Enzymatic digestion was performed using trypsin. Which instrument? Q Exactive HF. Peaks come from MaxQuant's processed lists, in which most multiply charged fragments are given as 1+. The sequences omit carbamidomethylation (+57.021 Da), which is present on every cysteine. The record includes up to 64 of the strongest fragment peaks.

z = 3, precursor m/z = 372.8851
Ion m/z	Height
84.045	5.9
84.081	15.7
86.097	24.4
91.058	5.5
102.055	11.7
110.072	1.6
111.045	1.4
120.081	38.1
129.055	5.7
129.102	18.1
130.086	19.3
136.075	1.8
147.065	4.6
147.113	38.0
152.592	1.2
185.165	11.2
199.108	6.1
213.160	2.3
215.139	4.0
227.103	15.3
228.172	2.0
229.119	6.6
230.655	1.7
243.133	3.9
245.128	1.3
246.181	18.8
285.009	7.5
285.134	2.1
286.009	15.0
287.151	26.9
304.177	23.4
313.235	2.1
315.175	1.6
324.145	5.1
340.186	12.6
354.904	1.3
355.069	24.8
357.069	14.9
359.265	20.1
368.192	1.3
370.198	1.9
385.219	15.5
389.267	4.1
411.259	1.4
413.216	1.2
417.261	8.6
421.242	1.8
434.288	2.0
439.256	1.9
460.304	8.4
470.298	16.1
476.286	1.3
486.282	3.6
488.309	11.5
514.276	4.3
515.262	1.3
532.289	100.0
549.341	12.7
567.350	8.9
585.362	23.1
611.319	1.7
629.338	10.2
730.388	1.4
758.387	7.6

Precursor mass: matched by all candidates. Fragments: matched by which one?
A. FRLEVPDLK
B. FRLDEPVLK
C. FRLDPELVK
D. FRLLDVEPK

Answer: C
b and y ions matched: 4 for A, 8 for B, 12 for C and 4 for D.

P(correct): 0.99
Fragment annotation: 84.05 (immonium E-H2O); 84.08 (immonium K-NH3); 86.10 (immonium L/I); 102.06 (immonium E); 120.08 (immonium F); 129.10 (y1-H2O); 130.09 (y1-NH3); 147.11 (y1); 152.59 (b2^2); 185.17 (int(LV-CO)); 199.11 (int(PE-CO)); 213.16 (int(LV)); 215.14 (int(EL-CO)); 227.10 (int(PE)); 228.17 (y2-H2O); 229.12 (int(LD)); 243.13 (int(EL)); 246.18 (y2); 287.15 (b2-NH3); 304.18 (b2); 315.18 (b5^2); 340.19 (int(PEL)); 359.27 (y3); 385.22 (int(RLD)); 389.27 (a3); 417.26 (b3); 439.26 (int(PELV)); 470.30 (y4-H2O); 476.29 (y8-H2O^2); 488.31 (y4); 514.28 (b4-H2O); 515.26 (b4-NH3); 532.29 (b4); 567.35 (y5-H2O); 585.36 (y5); 629.34 (b5); 730.39 (a6); 758.39 (b6)